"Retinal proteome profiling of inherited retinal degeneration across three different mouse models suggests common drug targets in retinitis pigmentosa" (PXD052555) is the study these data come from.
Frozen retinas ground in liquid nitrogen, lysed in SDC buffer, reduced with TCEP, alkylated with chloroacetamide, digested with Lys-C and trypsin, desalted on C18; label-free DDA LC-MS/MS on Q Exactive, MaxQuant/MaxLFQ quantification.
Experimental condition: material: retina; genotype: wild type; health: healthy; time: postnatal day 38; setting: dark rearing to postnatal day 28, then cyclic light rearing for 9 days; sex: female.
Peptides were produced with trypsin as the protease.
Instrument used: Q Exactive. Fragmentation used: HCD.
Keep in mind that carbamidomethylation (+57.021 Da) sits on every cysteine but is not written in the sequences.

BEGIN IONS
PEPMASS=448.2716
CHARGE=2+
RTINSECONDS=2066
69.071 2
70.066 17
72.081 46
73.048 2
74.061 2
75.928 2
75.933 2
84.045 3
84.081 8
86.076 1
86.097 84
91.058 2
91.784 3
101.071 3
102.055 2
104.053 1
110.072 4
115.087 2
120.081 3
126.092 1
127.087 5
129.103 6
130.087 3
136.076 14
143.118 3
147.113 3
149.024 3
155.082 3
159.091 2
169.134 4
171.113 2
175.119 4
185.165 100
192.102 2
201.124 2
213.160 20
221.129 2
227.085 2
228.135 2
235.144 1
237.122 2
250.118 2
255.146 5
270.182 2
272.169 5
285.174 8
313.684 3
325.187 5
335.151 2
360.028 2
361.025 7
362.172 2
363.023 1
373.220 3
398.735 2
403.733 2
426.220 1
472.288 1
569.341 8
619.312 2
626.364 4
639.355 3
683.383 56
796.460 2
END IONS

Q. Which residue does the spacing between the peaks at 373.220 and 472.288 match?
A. The gap is 99.068, which matches valine (V), residue mass 99.068.

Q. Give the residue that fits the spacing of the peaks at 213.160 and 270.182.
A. Spacing 57.022 -> glycine (G), residue mass 57.021.

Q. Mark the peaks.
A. 175.119 y1, 272.169 y2, 373.220 y3, 472.288 y4, 569.341 y5, 285.174 y5^2, 626.364 y6, 313.684 y6^2, 683.383 y7, 796.460 y8, 398.735 y8^2, 213.160 b2, 270.182 b3, 255.146 y2-NH3, 228.135 y4-NH3^2, 185.165 a2, 127.087 int. GP-CO, 143.118 int. IG-CO, 155.082 int. GP, 171.113 int. IG, 201.124 int. VT, 325.187 int. IGGP, 70.066 P immonium, 72.081 V immonium, 74.061 T immonium, 86.097 L/I immonium

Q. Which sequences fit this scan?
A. VIGGPVTPR
Reliability: firm

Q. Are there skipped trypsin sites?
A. Zero.

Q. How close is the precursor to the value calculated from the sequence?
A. The deviation from the calculated m/z of 448.2716 is -0.1 ppm.